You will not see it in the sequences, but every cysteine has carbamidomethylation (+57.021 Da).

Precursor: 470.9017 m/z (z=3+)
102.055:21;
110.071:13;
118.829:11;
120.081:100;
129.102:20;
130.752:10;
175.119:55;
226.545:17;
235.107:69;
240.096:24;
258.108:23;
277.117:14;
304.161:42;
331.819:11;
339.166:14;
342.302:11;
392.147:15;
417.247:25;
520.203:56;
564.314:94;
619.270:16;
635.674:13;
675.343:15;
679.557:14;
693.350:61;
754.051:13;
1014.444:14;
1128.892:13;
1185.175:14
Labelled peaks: 102.055 is imm(E); 120.081 is imm(F); 175.119 is y1; 235.107 is a2; 240.096 is int(EQ-H2O); 258.108 is int(EQ); 277.117 is int(FE); 304.161 is y2; 392.147 is b3; 417.247 is y3; 520.203 is b4; 564.314 is y4; 619.270 is b5; 675.343 is y5-H2O; 693.350 is y5
First choice: DFEQVVEFIER
Estimated confidence: 99%
Mods: none
Chemical formula: C64H95N15O21
Explained intensity: 77%
Backbone bonds with an ion: 8 of 10
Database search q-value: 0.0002
From protein: glycine hydroxymethyltransferase (TRIADDRAFT_53932, B3RMF1)
Protein positions: 469-479
Observed mass: 1409.683 Da
Order not shown by the fragments: D1-E3

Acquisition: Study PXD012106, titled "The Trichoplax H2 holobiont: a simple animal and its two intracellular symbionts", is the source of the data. Species of origin: Trichoplax sp. H2. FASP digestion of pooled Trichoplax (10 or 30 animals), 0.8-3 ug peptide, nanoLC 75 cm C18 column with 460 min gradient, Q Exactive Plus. The sample: material: whole animals. Enzyme: trypsin. Precursor fragmentation: HCD.